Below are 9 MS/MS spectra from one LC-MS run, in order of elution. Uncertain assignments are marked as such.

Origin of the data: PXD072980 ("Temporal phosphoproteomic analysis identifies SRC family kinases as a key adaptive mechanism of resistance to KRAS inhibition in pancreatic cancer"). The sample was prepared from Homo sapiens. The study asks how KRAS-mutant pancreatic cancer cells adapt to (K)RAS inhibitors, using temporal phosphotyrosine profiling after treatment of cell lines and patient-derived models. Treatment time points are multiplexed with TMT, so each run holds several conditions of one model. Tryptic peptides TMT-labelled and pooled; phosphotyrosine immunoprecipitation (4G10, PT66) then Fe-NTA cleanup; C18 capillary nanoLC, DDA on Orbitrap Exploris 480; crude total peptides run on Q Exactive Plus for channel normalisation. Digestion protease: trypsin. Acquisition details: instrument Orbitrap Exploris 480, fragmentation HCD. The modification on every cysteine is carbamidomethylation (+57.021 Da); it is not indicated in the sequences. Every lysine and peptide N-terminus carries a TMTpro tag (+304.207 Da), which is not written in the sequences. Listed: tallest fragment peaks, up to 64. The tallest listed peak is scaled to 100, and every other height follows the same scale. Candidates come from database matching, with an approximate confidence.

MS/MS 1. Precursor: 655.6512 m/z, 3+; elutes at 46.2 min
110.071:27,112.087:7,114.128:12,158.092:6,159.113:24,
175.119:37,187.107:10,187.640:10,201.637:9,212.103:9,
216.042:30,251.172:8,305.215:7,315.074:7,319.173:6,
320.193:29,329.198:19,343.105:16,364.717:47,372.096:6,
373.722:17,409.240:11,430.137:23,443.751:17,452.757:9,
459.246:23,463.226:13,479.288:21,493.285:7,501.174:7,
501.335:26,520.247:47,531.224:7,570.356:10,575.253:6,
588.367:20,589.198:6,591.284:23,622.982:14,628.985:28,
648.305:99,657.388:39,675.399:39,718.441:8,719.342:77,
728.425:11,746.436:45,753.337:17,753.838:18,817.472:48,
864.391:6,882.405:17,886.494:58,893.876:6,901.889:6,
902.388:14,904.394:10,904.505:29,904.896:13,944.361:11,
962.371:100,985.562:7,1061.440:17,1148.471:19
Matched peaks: 112.09 (imm. R-17) | 158.09 (y1-17) | 159.11 (VS-28 internal) | 175.12 (y1) | 187.11 (VS internal) | 216.04 (imm. Y(ph)) | 305.22 (intact tag) | 315.07 (Y[Phospho]A internal) | 319.17 (y3) | 343.11 (VY[Phospho] internal) | 372.10 (Y[Phospho]AG internal) | 430.14 (SVY[Phospho] internal) | 463.23 (y5) | 501.17 (ASVY[Phospho] internal) | 501.34 (b2) | 520.25 (y6) | 531.22 (y11^2) | 570.36 (b3-18) | 588.37 (b3) | 591.28 (y7) | 648.31 (y8) | 657.39 (b4-18) | 675.40 (b4) | 718.44 (a5) | 719.34 (y9) | 728.43 (b5-18) | 746.44 (b5) | 817.47 (b6) | 886.49 (b7-18) | 904.51 (b7) | 944.36 (y10-18) | 962.37 (y10) | 985.56 (b8-18) | 1061.44 (y11) | 1148.47 (y12)
Proposed sequence: PVSSAASVY[Phospho]AGAGGSGSR
Match probability: 99%
Other contenders: nothing close
Calculated mass: 1963.9325 Da

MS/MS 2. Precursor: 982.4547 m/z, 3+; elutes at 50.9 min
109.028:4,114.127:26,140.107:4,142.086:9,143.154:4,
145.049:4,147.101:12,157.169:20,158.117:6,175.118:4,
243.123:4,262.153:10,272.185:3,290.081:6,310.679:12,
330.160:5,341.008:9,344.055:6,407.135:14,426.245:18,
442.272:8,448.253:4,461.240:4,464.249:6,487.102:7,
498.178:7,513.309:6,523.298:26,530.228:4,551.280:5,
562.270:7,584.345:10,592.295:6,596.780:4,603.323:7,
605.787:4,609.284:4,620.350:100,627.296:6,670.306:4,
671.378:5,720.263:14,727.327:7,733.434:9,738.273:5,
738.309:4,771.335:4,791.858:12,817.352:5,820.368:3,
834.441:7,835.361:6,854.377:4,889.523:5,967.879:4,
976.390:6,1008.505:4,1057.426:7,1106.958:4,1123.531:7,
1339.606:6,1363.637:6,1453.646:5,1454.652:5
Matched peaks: 175.12 (y1) | 262.15 (y5^2) | 310.68 (y6^2) | 426.25 (y4) | 442.27 (b1) | 461.24 (b6^2) | 513.31 (b2) | 523.30 (y5) | 562.27 (b8^2) | 584.35 (b3) | 596.78 (b9-18^2) | 603.32 (y6-17) | 605.79 (b9^2) | 620.35 (y6) | 670.31 (b10^2) | 671.38 (b4) | 727.33 (b11^2) | 733.43 (y7) | 834.44 (b5) | 854.38 (b14-18^2) | 889.52 (y9) | 976.39 (b15-17^2) | 1008.51 (b7) | 1123.53 (b8) | 1339.61 (b10) | 1363.64 (y13) | 1453.65 (b11) | 1454.65 (b11 13C)
Proposed sequence: HAASYSSDSENQGSY[Phospho]SGVIPPPPGR with an M+1 precursor
Match probability: 75%
Other contenders: HAASYSSDSENQGS[Phospho]YSGVIPPPPGR with an M+1 precursor (prob. 20%)

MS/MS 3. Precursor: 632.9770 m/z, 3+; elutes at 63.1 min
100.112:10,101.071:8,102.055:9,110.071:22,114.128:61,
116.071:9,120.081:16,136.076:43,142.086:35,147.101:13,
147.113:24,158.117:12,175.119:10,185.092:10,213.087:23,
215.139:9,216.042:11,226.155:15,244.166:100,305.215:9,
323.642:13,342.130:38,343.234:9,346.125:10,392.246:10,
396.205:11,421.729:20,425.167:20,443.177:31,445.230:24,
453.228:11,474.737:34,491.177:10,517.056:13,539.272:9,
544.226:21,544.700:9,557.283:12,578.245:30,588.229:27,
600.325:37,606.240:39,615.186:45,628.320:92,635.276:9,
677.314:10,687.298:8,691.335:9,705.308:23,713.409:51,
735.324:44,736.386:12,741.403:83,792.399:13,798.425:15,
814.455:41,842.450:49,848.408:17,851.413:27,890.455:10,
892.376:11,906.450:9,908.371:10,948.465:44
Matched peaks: no assignments
Proposed sequence: no reliable match

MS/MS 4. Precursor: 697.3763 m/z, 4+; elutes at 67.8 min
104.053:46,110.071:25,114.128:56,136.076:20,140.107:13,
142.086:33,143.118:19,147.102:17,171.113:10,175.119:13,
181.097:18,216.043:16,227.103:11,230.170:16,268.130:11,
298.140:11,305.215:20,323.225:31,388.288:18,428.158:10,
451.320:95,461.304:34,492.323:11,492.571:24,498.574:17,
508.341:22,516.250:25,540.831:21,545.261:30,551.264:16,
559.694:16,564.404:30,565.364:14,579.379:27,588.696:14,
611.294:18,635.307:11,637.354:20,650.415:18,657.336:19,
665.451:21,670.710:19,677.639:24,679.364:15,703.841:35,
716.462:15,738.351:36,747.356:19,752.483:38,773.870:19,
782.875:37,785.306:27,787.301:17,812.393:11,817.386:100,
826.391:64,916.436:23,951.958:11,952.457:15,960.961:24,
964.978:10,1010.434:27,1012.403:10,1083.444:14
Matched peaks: 136.08 (imm. Y) | 216.04 (imm. Y(ph)) | 305.22 (intact tag) | 451.32 (y1) | 498.57 (b10^3) | 551.26 (b12^3) | 564.40 (y2) | 665.45 (y3) | 703.84 (b9^2) | 738.35 (b10-18^2) | 747.36 (b10^2) | 752.48 (y4) | 773.87 (b11-18^2) | 782.88 (b11^2) | 817.39 (b12-18^2) | 826.39 (b12^2) | 916.44 (b14-18^2) | 951.96 (b15-18^2) | 952.46 (b15-18^2 13C) | 960.96 (b15^2)
Proposed sequence: RSGRDY[Phospho]STVSASPTALSTLK with an M+1 precursor
Match probability: 90%
Other contenders: nothing close
Calculated mass: 2784.4668 Da

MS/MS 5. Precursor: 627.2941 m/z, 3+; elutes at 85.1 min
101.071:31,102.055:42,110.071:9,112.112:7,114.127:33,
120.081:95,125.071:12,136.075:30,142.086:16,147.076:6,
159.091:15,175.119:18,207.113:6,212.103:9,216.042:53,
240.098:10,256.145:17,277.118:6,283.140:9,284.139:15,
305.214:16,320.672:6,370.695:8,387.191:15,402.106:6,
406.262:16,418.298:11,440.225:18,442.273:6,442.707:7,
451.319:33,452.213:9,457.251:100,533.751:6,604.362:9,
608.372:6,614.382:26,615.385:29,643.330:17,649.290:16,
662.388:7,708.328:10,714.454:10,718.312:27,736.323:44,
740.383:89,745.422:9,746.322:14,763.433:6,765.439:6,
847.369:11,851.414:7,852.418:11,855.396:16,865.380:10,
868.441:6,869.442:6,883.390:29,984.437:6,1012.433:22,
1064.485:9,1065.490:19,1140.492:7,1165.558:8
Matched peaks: 101.07 (imm. Q) | 102.06 (imm. E) | 120.08 (imm. F) | 136.08 (imm. Y) | 159.09 (imm. W) | 175.12 (y1) | 212.10 (PN internal) | 216.04 (imm. Y(ph)) | 256.15 (PW-28 internal) | 277.12 (FE internal) | 283.14 (PNA internal) | 284.14 (PW internal) | 305.21 (intact tag) | 370.70 (y6^2) | 406.26 (b1) | 440.23 (y4-17) | 457.25 (y4) | 643.33 (y5) | 649.29 (b2) | 708.33 (a3) | 718.31 (b3-18) | 736.32 (b3) | 740.38 (y6) | 851.41 (y7-17) | 855.40 (a4) | 865.38 (b4-18) | 868.44 (y7) | 869.44 (y7 13C) | 883.39 (b4) | 984.44 (a5) | 1012.43 (b5) | 1140.49 (b6)
Proposed sequence: TY[Phospho]SFEQPWPNAR
Match probability: 99%
Other contenders: nothing close
Calculated mass: 1878.8627 Da

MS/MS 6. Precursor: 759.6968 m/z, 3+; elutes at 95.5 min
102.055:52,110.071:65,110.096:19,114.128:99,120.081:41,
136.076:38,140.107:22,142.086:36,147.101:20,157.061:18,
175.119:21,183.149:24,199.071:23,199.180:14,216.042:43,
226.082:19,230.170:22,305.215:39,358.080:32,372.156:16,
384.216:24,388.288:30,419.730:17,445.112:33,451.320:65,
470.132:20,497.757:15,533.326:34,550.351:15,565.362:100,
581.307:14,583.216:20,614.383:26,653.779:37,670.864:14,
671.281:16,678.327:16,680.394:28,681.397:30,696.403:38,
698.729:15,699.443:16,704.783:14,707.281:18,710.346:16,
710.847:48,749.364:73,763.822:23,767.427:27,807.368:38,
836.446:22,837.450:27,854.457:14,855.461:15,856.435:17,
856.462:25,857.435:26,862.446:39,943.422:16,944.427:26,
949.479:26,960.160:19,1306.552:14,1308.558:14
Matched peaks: 102.06 (imm. E) | 136.08 (imm. Y) | 216.04 (imm. Y(ph)) | 305.22 (intact tag) | 445.11 (SNY[Phospho] internal) | 451.32 (y1) | 565.36 (y3) | 696.40 (y4) | 749.36 (b4) | 856.44 (y5) | 857.44 (y5 13C) | 862.45 (b5) | 949.48 (b6) | 1306.55 (b8)
Proposed sequence: GEEELSNY[Phospho]ICMGGK with an M+2 precursor
Match probability: 99%
Other contenders: nothing close
Calculated mass: 2274.0559 Da

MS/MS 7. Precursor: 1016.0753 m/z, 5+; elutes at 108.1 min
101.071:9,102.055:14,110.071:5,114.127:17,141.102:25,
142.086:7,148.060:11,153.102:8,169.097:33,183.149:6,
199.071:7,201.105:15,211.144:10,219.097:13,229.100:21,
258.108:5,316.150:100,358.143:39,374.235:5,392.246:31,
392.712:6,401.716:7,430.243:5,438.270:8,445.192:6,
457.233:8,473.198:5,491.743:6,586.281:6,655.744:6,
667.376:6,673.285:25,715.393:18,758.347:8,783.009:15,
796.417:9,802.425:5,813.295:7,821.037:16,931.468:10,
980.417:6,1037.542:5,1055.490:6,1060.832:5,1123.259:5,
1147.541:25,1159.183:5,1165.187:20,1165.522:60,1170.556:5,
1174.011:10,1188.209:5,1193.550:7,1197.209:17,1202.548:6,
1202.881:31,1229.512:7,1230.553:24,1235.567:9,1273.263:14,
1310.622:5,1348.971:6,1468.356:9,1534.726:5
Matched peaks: 101.07 (imm. Q) | 102.06 (imm. E) | 110.07 (imm. H) | 148.06 (y1) | 219.10 (y2) | 316.15 (y3) | 358.14 (EPM internal) | 392.25 (b1) | 438.27 (PLLN internal) | 445.19 (y4) | 473.20 (NTQE internal) | 667.38 (PLLNTQ internal) | 673.29 (y6) | 715.39 (b4) | 802.43 (b5) | 813.30 (PY[Phospho]TFSH internal) | 931.47 (b6) | 980.42 (b14^2) | 1147.54 (b8) | 1165.19 (b26^3) | 1165.52 (b26^3 13C) | 1202.88 (b27^3) | 1310.62 (b30^3)
Proposed sequence: SPPESESEPY[Phospho]TFSHPNNGDVSSKDTDIPLLNTQEPMEPAE with an M+2 precursor
Match probability: 70%
Other contenders: SPPESESEPY[Phospho]TFSHPNN[Deamidated]GDVSSKDTDIPLLNTQEPMEPAE with an M+1 precursor (prob. 10%)

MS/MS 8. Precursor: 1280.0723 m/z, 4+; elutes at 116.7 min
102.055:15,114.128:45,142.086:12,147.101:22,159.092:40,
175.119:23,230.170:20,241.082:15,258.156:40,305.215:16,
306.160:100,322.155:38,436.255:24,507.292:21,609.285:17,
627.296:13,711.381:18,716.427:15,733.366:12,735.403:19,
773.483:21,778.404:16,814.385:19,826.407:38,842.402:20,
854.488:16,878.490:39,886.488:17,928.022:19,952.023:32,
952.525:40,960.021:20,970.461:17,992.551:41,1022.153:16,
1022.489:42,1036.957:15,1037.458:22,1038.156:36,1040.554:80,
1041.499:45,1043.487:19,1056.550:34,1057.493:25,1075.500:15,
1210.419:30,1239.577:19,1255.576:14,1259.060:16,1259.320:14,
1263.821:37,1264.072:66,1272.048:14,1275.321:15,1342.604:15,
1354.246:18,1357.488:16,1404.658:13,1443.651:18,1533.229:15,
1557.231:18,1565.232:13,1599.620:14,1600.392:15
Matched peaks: 102.06 (imm. E) | 159.09 (imm. W) | 175.12 (y1) | 305.22 (intact tag) | 306.16 (y2) | 436.26 (b1) | 507.29 (b2) | 711.38 (b4) | 716.43 (GKEP internal) | 733.37 (y7) | 826.41 (b5) | 886.49 (y14^2) | 960.02 (y15^2) | 970.46 (b7) | 1040.55 (y10) | 1041.50 (b8) | 1043.49 (y24^3) | 1275.32 (precursor-17^4) | 1342.60 (b10)
Proposed sequence: MAGFDGSAWDEEEEEPPDHQY[Phospho]YNDFP[Oxidation]GKEPPLGGVVDMR with an M+2 precursor
Match probability: 25%
Other contenders: MAGFDGSAWDEEEEEPPDHQY[Phospho]YNDFPGKEPPLGGVVDM[Oxidation]R with an M+2 precursor (prob. 15%); MAGFDGSAWDEEEEEPPDHQYY[Phospho]NDFPGKEPPLGGVVDM[Oxidation]R with an M+2 precursor (prob. 15%); MAGFDGSAWDEEEEEPPDH[Oxidation]QY[Phospho]YNDFPGKEPPLGGVVDMR with an M+2 precursor (prob. 10%)

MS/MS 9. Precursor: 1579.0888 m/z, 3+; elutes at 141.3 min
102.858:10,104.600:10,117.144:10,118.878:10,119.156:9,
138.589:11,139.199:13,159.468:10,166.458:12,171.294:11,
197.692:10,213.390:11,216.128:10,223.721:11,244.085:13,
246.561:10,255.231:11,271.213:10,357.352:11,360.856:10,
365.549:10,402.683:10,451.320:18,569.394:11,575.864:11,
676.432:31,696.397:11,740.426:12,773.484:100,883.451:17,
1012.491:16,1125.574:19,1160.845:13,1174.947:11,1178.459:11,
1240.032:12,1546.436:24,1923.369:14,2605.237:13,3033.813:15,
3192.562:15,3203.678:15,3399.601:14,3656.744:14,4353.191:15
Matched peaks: 451.32 (y1) | 676.43 (y3) | 773.48 (y4) | 883.45 (b5) | 1012.49 (b6) | 1125.57 (b7)
Proposed sequence: AYSQEEITQGFEETGDTLYAPY[Phospho]STHFQLQNQPPQK with an M+1 precursor
Match probability: 20%
Other contenders: AYSQEEITQGFEETGDTLY[Phospho]APYSTHFQLQNQPPQK with an M+1 precursor (prob. 20%)